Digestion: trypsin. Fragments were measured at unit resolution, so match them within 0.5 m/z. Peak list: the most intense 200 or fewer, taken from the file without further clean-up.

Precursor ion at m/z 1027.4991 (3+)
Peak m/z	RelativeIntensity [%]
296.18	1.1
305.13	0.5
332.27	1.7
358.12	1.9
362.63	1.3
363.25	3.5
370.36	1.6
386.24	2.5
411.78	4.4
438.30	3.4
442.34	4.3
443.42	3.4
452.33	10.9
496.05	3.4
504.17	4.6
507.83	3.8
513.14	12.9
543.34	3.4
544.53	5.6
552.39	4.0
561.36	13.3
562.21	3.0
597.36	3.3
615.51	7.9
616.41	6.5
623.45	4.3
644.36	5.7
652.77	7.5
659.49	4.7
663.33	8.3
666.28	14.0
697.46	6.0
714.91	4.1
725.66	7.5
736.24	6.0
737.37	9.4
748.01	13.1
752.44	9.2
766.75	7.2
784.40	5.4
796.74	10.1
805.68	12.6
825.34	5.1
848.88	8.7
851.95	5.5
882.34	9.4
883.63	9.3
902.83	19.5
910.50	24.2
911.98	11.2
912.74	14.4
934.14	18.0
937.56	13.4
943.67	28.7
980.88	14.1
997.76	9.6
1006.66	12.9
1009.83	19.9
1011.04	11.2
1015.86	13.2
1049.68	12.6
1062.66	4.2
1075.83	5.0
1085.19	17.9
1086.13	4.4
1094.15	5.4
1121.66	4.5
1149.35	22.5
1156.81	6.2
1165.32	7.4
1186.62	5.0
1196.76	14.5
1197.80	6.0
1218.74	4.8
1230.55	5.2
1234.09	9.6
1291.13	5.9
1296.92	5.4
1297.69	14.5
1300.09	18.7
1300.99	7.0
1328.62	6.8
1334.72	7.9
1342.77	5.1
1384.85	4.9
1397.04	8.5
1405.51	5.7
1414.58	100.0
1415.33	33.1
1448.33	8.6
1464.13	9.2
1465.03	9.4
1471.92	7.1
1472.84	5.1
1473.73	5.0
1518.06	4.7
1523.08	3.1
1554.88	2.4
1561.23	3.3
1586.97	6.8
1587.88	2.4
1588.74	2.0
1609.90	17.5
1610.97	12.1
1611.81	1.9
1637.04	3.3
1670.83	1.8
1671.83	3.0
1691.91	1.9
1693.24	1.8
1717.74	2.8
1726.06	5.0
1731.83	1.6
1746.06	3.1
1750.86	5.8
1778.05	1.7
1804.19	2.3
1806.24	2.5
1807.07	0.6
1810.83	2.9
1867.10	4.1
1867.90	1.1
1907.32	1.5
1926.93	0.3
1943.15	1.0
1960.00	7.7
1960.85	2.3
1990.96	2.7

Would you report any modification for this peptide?
Yes, list a heavy SILAC label on R1 and a heavy SILAC label on K28.

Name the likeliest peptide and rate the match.
R[Label:13C(6)15N(4)]GVEYHSANPPLYDSSTFHQTSLGGDVK[Label:13C(6)15N(2)] (0.99)

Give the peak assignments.
- b4, 452.33
- b9^2, 513.14
- b10^2, 561.36
- b5-18, 597.36
- b5, 615.51
- b13^2, 748.01
- b6, 752.44
- b14-18^2, 796.74
- b14^2, 805.68
- b15^2, 848.88
- b16-18^2, 883.63
- b8, 910.50
- y9, 912.74
- b17-18^2, 934.14
- y18^2, 980.88
- b9-18, 1006.66
- y10, 1049.68
- b19^2, 1085.19
- b20^2, 1149.35
- y22^2, 1165.32
- y11, 1196.76
- y11 iso1, 1197.80
- b11, 1218.74
- y12, 1297.69
- b23^2, 1300.09
- y13, 1384.85
- b26^2, 1414.58
- b27^2, 1464.13
- y14, 1471.92
- y14 iso1, 1472.84
- y15, 1586.97
- y15 iso1, 1587.88
- b14, 1609.90
- b14 iso1, 1610.97
- y18, 1960.00
- y18 iso1, 1960.85

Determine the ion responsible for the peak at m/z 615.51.
The m/z 615.51 peak is b5, meaning the first 5 residues (RGVEY), charge 1+.